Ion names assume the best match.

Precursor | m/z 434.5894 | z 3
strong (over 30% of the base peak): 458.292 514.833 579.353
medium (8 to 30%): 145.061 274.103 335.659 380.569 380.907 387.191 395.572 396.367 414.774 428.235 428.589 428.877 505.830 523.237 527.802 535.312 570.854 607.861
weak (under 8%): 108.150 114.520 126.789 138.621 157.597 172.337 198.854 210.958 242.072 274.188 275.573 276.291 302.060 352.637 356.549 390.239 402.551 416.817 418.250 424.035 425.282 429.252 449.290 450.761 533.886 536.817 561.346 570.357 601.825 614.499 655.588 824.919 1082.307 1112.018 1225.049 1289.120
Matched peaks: 514.833: y10++, 579.353: y11++, 458.292: y9++, 274.103: b3, 607.861: y12++, 414.774: y8++, 428.589: parent-H2O+++, 505.830: y10-H2O++, 387.191: b4, 570.854: y11-H2O++ 13C, 145.061: b2, 570.357: y11-H2O++, 449.290: y9-H2O++
Top hit: SGELSGIRAGVKK
P(correct): 0.90
Next best: n/a
Mods: none; Calculated mass: 1300.7463 Da; Bonds covered: 5 of 12; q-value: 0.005; From protein: Something about silencing protein 10 (UTP3, Q9NQZ2); Protein positions: 462-474; Species: Homo sapiens

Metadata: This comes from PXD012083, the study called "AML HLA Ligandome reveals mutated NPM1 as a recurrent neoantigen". Origin (species): Homo sapiens. The sample: material: peripheral blood mononuclear cells; clinical group: acute myeloid leukemia; extract: HLA-bound peptides (immunoprecipitation). No digest: the peptides were measured without adding a protease. The spectra were recorded with CID fragmentation.